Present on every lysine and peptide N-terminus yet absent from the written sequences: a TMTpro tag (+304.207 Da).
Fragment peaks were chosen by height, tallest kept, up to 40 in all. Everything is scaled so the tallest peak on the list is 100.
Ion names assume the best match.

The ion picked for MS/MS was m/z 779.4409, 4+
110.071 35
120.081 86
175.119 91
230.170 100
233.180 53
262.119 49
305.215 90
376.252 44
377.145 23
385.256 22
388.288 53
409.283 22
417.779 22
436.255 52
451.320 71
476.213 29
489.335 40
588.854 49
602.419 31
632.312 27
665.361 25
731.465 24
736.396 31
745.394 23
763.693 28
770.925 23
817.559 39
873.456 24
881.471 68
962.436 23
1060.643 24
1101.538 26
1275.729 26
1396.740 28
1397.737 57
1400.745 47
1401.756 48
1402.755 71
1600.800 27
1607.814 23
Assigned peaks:
  451.32 y1 +K
  417.78 y4 2+ +RNI
  588.85 y7 2+ +QVD
  376.25 b1 +A
  489.34 b2 +L
  602.42 b3 +I
  731.47 b4 +E
  1402.76 y9-NH3
  305.22 whole tag
Top candidate: ALIEM[+15.9949]EKQQQDQVDRNIK
Match confidence: probable, 90%
Not ruled out: none
Precursor error: +0.6 ppm | Intensity explained: 26% | Bond coverage: 7 of 17 | Protein's organism: Homo sapiens | Stretches of unproven order: M5-D11, Q12-D14, R15-I17

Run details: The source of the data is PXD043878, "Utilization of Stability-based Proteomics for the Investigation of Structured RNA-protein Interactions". The sample originates from Homo sapiens. Sample details: strain: LNCaP; material: nuclear lysate. Digestion: trypsin. Instrument and fragmentation method: Orbitrap Exploris 480, HCD.